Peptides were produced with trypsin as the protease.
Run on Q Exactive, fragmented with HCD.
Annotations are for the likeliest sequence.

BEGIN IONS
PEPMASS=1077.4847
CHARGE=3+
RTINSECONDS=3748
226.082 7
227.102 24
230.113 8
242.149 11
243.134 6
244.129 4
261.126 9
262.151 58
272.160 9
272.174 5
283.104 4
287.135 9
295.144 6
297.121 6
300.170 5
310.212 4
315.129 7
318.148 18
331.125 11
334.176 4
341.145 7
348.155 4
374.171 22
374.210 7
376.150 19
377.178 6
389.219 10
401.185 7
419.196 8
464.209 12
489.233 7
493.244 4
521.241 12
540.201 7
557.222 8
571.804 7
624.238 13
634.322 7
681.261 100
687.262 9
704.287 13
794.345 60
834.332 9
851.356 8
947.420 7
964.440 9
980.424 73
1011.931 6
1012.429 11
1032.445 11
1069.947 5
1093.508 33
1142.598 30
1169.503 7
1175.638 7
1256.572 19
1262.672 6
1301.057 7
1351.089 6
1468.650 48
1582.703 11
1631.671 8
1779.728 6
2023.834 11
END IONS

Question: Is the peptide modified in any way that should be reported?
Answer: Yes, the following: carbamidomethylation on C23.

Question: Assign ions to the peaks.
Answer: y2 +SR (262.151) | y3 +D (377.178) | y4 +S (464.209) | y5 +C[+57.0215] (624.238) | y6 +G (681.261) | y7 +I (794.345) | y8 +W (980.424) | y9 +L (1093.508) | y10 +Y (1256.572) | y12 +PD (1468.650) | y13 +N (1582.703) | b3 +SEN (331.125) | b5 +PE (557.222) | b6 +F (704.287) | b7 +F (851.356) | b8 +I (964.440) | b6-NH3 (687.262) | b7-NH3 (834.332) | b8-NH3 (947.420) | internal PE (227.102) | internal IQ (242.149) | internal LE (243.134) | internal LW-CO (272.174) | internal FF (295.144) | internal EGQ-H2O (297.121) | internal LW (300.170) | internal EGQ (315.129) | internal ENP (341.145) | internal PEF (374.171) | internal PDY (376.150) | internal FIQ (389.219) | internal PDYL (489.233) | internal PEFF (521.241) | internal PEFFI (634.322)

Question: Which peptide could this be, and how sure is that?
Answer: SENPEFFIQLEEGQNPDYLWIGC[+57.0215]SDSR
Conf.: 0.99